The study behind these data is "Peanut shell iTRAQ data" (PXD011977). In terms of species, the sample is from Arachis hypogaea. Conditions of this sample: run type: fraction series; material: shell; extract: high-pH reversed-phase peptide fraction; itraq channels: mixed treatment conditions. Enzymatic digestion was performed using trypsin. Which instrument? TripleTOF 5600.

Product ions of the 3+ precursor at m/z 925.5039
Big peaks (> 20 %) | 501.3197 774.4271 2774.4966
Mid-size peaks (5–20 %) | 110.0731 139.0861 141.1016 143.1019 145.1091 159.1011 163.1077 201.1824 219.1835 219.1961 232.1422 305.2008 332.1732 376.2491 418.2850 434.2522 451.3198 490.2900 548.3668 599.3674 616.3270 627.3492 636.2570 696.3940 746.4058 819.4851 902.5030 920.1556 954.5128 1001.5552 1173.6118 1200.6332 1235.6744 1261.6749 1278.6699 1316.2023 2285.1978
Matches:
1) (itraq8)-ANHFPTPLEVSNK(itraq8)DDVAVGR, 90%
Molecular formula: C108[13C]14H196N34[15N]2O37 | Monoisotopic mass: 2773.4973 Da | Precursor error: -2.7 ppm | Intensity explained: 41% | Cleavages seen: 6 of 19 | Order not fixed by the main ion series: P5-D15, V16-V18, G19-R20
Assignments: [(110.0731, "imm H"), (232.1422, "y2"), (376.2491, "b1"), (490.2900, "b2"), (501.3197, "y5"), (599.3674, "a3"), (627.3492, "b3"), (774.4271, "b4"), (954.5128, "b6-18"), (2285.1978, "y18"), (2774.4966, "precursor")]